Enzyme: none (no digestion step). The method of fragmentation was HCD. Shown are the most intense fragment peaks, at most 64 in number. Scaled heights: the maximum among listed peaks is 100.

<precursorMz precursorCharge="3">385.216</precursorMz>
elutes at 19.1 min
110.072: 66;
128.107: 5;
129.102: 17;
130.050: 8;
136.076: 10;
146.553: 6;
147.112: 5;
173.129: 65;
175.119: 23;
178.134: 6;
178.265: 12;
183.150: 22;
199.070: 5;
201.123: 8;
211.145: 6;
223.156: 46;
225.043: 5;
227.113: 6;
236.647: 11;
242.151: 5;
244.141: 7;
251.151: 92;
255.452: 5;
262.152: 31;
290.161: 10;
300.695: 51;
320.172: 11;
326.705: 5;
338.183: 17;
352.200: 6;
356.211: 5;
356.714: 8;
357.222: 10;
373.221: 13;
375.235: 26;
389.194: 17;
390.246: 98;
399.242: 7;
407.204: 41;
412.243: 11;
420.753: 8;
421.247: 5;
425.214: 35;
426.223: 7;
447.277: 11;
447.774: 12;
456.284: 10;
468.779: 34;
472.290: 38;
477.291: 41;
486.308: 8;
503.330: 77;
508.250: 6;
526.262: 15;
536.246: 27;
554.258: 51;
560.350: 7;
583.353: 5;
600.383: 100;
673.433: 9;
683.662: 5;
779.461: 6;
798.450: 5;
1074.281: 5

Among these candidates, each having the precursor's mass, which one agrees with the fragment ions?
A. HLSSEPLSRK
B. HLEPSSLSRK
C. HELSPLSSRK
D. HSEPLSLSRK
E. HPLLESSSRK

Final answer: A, HLSSEPLSRK. Series b and y, matched ions: 9 for A, 5 for B, 3 for C, 4 for D and 3 for E.

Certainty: 99%
Peak annotations: 110.07 -> imm H | 129.10 -> y1-H2O | 147.11 -> y1 | 173.13 -> internal-LS-CO | 183.15 -> internal-PL-CO | 201.12 -> internal-LS | 211.15 -> internal-PL | 223.16 -> a2 | 244.14 -> internal-SR | 251.15 -> b2 | 300.70 -> y5 2+ | 320.17 -> b3-H2O | 338.18 -> b3 | 356.21 -> y6-H2O 2+ | 357.22 -> internal-LSR | 373.22 -> y3-NH3 | 390.25 -> y3 | 407.20 -> b4-H2O | 425.21 -> b4 | 486.31 -> y4-NH3 | 503.33 -> y4 | 526.26 -> a5 | 536.25 -> b5-H2O | 554.26 -> b5 | 583.35 -> y5-NH3 | 600.38 -> y5 | 798.45 -> y7-H2O